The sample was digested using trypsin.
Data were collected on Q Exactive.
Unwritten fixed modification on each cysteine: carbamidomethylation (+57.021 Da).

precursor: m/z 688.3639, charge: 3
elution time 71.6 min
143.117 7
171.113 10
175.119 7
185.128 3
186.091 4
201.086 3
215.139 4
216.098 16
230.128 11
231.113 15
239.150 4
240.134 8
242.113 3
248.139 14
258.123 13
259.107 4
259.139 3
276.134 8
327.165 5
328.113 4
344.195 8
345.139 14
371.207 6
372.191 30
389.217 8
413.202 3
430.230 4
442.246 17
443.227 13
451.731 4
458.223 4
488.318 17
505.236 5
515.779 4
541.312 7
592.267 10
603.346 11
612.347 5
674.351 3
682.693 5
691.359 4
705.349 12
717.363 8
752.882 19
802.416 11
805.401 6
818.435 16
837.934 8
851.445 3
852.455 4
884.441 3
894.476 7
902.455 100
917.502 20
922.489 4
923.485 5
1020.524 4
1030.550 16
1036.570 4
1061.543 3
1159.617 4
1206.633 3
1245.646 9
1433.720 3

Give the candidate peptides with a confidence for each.
QFLAVASTSQKPSDDVLTR - very high

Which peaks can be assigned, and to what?
int. AV-CO	143.117
int. AV	171.113
y1	175.119
int. LA	185.128
int. LT	215.139
a2	248.139
b2-H2O	258.123
b2-NH3	259.107
y2-NH3	259.139
b2	276.134
b3-H2O	371.207
b3-NH3	372.191
b3	389.217
b4-H2O	442.246
b4-NH3	443.227
y8++	451.731
y4	488.318
y9++	515.779
b5-H2O	541.312
y5	603.346
b6-H2O	612.347
precursor-NH3+++	682.693
y13++	717.363
y14++	752.882
y15++	802.416
y7	805.401
b8	818.435
y8-H2O	884.441
y8	902.455
y9	1030.550
y11	1245.646
y13	1433.720
Likely also present: TNEIVILSGEGSR, charge 2, m/z 687.86; its peaks: b2 216.098, b3 345.139, b4 458.223, y5 505.236, y6 592.267, y7 705.349, y9 917.502